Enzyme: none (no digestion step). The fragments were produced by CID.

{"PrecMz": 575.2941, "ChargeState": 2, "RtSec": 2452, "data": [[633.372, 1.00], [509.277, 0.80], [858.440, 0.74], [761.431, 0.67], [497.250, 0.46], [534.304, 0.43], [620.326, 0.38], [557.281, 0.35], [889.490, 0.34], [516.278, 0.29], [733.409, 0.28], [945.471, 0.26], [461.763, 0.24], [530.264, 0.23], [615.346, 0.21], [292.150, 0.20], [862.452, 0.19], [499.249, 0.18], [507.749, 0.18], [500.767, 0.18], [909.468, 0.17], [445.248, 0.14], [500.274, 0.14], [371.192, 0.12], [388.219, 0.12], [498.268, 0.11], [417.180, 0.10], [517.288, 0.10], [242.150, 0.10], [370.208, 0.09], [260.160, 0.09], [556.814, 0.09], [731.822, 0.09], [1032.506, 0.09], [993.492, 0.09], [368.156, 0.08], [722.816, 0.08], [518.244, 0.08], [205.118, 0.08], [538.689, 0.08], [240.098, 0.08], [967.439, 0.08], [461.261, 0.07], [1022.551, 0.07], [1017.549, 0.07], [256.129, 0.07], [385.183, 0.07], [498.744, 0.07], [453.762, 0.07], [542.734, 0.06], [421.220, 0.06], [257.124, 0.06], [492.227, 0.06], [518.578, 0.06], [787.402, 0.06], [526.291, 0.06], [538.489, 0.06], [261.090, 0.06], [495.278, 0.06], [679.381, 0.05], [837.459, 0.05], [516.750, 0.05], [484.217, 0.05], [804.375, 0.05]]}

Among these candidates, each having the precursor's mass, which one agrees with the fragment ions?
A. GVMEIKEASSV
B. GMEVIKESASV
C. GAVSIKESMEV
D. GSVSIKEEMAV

A, GVMEIKEASSV.

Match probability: 99%
Fragment ions: 858.440 b(8), 497.250 y(9) 2+, 620.326 y(6), 733.409 y(7), 945.471 b(9), 530.264 b(5), 292.150 y(3), 862.452 y(8), 507.749 b(10)-H2O 2+, 500.274 internal-EIKE, 417.180 b(4), 1032.506 b(10), 993.492 y(9), 205.118 y(2), 492.227 y(5), 787.402 b(7), 516.750 b(10) 2+
Apparently also in the isolation window: RYTIVQQQI (2+), giving 260.160 y(2), 388.219 y(3), 421.220 b(3), 516.278 y(4), 534.304 b(4), 615.346 y(5), 633.372 b(5), 761.431 b(6), 889.490 b(7), 1017.549 b(8)